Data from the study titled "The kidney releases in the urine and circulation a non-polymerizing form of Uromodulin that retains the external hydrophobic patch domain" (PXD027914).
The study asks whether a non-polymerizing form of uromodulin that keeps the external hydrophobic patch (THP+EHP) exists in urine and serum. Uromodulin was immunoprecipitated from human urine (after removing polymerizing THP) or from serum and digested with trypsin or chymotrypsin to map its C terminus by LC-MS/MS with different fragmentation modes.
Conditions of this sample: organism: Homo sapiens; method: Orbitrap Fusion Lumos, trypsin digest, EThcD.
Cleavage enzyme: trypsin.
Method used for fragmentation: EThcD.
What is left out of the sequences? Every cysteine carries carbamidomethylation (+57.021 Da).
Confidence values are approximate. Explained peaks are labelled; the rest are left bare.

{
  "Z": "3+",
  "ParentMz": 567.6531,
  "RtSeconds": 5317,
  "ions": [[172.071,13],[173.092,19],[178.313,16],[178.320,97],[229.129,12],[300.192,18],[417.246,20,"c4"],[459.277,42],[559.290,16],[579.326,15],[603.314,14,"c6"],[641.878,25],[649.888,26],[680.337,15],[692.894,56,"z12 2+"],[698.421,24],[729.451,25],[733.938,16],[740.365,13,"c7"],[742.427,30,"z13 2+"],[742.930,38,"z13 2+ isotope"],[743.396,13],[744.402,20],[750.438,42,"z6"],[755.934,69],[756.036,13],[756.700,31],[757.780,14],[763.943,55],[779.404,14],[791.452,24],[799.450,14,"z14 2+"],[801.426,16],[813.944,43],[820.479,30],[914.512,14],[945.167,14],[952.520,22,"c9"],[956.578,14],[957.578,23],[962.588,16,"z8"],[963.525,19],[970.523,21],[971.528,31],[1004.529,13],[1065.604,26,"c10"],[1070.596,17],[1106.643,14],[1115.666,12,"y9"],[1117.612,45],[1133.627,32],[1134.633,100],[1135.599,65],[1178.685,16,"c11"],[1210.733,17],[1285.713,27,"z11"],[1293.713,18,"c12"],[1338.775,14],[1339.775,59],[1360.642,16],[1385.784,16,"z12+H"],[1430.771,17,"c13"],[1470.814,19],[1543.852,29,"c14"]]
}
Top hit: SNVVADHLVLLDHLR
Assignment confidence: 99%
Other possibilities: none found
Calculated mass: 1699.9370 Da | Intensity explained: 25%